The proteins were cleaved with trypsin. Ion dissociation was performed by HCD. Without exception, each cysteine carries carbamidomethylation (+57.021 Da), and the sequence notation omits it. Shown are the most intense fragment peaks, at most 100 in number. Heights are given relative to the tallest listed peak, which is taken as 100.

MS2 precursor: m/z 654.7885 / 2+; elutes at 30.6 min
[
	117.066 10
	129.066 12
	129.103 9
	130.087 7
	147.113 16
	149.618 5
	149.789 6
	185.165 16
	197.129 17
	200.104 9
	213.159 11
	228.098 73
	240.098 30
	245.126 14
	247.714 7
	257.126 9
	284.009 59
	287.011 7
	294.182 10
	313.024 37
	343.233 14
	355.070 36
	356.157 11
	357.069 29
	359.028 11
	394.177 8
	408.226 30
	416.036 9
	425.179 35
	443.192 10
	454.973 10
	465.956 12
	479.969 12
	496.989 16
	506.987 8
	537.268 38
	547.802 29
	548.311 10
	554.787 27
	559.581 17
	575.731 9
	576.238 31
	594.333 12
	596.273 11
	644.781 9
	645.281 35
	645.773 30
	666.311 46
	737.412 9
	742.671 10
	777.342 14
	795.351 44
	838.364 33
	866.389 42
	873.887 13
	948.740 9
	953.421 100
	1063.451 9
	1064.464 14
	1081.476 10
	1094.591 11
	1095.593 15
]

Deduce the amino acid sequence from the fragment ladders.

The precursor is at m/z 654.7885, its charge is 2+, and its neutral mass is 1307.562 Da.

From the C-terminus, the y series, with water plus one proton (19.018) as its origin:
y1 147.113: +128.095 = K
y2 294.182: +147.069 = F
y3 408.226: +114.044 = N
y4 537.268: +129.042 = E
y5 666.311: +129.043 = E
y6 795.351: +129.040 = E
y7 866.389: +71.038 = A
y8 953.421: +87.032 = S
y9 1081.476: +128.055 = Q
Step from the final y ion to the whole peptide (MH+): 227.09 = residues left unassigned

b ions read from the N-terminal end; the starting point is a proton (1.007):
b? 228.098: +227.091 = residues left unassigned
b? 356.157: +128.059 = Q
b? 443.192: +87.035 = S

These steps get as far as [227.091 Da]QSAEEENFK, leaving the gaps open.

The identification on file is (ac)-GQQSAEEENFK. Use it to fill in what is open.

227.091: (ac)-GQ, 227.091 by calculation
Whole peptide: calculated 1307.563 Da, measured 1307.562.

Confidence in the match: secure
Annotated peaks:
y1-H2O 129.103
y1-NH3 130.087
y1 147.113
a2 200.104
b2 228.098
internal QQ 257.126
y2 294.182
b3 356.157
y3 408.226
b4-H2O 425.179
b4 443.192
y4 537.268
y10-H2O++ 596.273
y5 666.311
y6-H2O 777.342
y6 795.351
y7 866.389
y8 953.421
y9 1081.476